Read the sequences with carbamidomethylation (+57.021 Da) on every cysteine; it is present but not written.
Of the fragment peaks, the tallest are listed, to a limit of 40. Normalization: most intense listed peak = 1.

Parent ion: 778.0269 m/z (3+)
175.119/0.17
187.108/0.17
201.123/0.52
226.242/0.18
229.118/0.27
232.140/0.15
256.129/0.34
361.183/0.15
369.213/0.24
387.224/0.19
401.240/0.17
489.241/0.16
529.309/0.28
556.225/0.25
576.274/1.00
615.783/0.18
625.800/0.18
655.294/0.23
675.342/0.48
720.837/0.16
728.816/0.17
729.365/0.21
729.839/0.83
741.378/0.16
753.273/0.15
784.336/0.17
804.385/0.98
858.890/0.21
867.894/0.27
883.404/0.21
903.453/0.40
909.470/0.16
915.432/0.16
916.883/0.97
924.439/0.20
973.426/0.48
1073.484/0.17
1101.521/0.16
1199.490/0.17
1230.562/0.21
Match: VSSILGQETS(ph)PEDGHWPEKR - 70%; else VSSILGQET(ph)SPEDGHWPEKR - 15%
The doubt is over which residue is modified.
What each peak is for the leading candidate: y1 175.119 | b2 187.108 | b3-H2O 256.129 | b4-H2O 369.213 | b4 387.224 | int SSIL 401.240 | y4 529.309 | y10(2+) 625.800 | y15-H3PO4(2+) 867.894 | y7 909.470 | y15(2+) 916.883 | y16-H3PO4(2+) 924.439 | y16(2+) 973.426 | y18(2+) 1073.484

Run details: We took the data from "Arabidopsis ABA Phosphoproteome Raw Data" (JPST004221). The biological source of the sample is Arabidopsis thaliana. Conditions of this sample: strain: Col-0; genotype: wild type; material: root; treatment: abscisic acid (ABA); dose: 50 µM; time: 0 min; extract: phosphopeptide enrichment (HAMMOC). Digestion enzyme: trypsin. Recorded with HCD fragmentation (instrument: Q Exactive).